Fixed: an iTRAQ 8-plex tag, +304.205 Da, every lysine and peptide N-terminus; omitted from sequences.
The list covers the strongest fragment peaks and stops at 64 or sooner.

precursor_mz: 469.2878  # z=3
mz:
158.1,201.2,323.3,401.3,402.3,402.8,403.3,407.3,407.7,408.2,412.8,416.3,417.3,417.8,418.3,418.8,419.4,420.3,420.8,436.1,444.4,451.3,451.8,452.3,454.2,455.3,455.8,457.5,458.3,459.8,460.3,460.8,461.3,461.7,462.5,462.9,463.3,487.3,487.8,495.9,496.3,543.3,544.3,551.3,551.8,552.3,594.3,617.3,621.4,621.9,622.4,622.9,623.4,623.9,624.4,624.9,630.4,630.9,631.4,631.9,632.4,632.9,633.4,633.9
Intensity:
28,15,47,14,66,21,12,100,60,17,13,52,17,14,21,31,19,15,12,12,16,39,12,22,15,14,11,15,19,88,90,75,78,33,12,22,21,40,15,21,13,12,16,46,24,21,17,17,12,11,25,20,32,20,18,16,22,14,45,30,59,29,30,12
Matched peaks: -
Peptide matches: not identified

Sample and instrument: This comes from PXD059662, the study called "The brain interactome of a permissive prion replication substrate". The analysed material came from Mus musculus. The sample: material: brain; treatment: in vivo formaldehyde crosslinking (transcardiac perfusion); extract: anti-PrP immunoprecipitation eluate (HuM-D18 Fab), tryptic peptides. Peptides were generated by digestion with trypsin. The mass spectrometer used was Orbitrap Fusion, with CID as the fragmentation method. Fragments were measured at unit resolution, so match them within 0.5 m/z.